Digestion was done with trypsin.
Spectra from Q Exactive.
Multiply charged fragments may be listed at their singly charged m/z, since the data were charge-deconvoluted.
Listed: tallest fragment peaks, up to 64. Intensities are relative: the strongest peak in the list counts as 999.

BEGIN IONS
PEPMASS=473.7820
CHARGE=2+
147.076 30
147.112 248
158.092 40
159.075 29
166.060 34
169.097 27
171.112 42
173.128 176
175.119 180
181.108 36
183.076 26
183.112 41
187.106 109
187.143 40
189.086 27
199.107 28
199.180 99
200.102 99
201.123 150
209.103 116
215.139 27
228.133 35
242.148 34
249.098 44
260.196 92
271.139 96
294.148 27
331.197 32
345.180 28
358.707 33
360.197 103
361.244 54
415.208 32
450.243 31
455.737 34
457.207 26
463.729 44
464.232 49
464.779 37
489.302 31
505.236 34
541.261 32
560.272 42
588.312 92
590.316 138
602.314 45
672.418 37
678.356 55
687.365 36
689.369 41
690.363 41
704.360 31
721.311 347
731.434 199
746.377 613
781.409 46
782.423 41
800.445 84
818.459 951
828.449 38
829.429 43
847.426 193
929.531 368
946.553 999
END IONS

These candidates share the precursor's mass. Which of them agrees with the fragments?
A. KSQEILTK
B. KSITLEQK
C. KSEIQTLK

Option C, KSEIQTLK.

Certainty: secure
Fragment matches:
- 147.112: y1
- 260.196: y2
- 361.244: y3
- 489.302: y4
- 731.434: y6
- 818.459: y7
- 687.365: b6
- 800.445: b7
- 199.107: b2-NH3
- 464.779: prec-H2O++
- 946.553: prec